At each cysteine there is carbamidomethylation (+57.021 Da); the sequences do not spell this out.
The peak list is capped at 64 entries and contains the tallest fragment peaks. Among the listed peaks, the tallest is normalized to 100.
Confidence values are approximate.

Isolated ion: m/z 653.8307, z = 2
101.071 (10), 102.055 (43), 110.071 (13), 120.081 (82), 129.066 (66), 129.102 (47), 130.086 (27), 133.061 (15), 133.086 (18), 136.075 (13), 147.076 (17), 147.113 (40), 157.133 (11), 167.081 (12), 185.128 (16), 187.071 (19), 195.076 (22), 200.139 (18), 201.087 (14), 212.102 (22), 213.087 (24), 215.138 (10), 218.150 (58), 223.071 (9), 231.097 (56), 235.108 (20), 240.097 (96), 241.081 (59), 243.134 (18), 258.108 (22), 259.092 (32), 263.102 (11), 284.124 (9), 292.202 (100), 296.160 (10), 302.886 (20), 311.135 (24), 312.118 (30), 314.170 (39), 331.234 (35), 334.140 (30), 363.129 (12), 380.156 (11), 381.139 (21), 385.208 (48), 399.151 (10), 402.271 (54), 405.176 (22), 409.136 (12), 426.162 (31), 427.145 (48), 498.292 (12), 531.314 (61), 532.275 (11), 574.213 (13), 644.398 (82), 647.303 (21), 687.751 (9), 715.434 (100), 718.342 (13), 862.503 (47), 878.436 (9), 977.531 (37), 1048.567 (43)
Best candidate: EQ(deam)ADFAIEALAK
Match probability: 0.45
Close rivals: EQ(deam)ADFALEALAK (0.45); EQADFAIEALAK via the M+1 peak (0.05)
Measured neutral mass: 1305.647 Da
Matched peaks, taking the likeliest candidate: 147.113 = y1+ | 218.150 = y2+ | 331.234 = y3+ | 402.271 = y4+ | 531.314 = y5+ | 644.398 = y6+ | 715.434 = y7+ | 862.503 = y8+ | 977.531 = y9+ | 1048.567 = y10+ | 259.092 = b2+ | 129.102 = y1-H2O+ | 130.086 = y1-NH3+ | 200.139 = y2-H2O+ | 241.081 = b2-H2O+ | 312.118 = b3-H2O+ | 427.145 = b4-H2O+ | 574.213 = b5-H2O+ | 102.055 = a1+ | 231.097 = a2+ | 157.133 = internal-AI-CO | 185.128 = internal-AI | 187.071 = internal-AD | 201.087 = internal-Q(deam)A | 215.138 = internal-IE-CO | 235.108 = internal-DF-CO | 243.134 = internal-IE | 263.102 = internal-DF | 296.160 = internal-AIE-H2O | 314.170 = internal-AIE | 334.140 = internal-ADF | 385.208 = internal-AIEA | 405.176 = internal-ADFA | 120.081 = imm. F

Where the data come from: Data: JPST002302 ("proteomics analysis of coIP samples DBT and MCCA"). Sampled organism(s): Mus musculus. Recorded for this sample: treatment: IgG control pull-down. Digested with trypsin. The instrument in this experiment was Q Exactive; ions were fragmented by HCD.